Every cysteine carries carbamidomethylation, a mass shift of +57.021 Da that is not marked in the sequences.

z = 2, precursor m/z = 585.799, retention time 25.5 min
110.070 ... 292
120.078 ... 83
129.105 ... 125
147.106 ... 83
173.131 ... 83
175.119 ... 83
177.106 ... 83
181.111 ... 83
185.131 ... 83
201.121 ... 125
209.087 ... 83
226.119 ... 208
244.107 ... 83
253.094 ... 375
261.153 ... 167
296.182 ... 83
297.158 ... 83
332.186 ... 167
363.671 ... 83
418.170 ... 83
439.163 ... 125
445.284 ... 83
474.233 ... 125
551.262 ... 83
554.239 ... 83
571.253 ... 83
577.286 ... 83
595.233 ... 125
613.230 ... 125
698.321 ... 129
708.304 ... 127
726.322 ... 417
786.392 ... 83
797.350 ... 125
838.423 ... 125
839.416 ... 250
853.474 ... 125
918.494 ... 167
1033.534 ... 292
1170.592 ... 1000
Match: HDWSSLIANK - high, 99%
Intensity explained: 62%; Bond coverage: 6 of 9; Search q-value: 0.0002; Protein match: Glutathione reductase (LOC101514119, A0A1S3E1Y6); Position in protein: 154-163; Protein's organism: Cicer arietinum; Observed mass: 1169.583 Da
Fragment ions: 110.070: imm H, 253.094: b2, 261.153: y2, 332.186: y3, 363.671: b6^2+, 445.284: y4, 474.233: int. WSSL, 577.286: precursor-17^2+, 595.233: b5-18, 613.230: b5, 708.304: b6-18, 726.322: b6, 839.416: b7, 918.494: y8, 1033.534: y9, 1170.592: precursor

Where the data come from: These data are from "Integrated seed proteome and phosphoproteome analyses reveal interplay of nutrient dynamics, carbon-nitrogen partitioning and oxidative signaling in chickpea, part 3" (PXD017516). Sample from Cicer arietinum. Digestion of the proteins employed trypsin. Measured on TripleTOF 6600.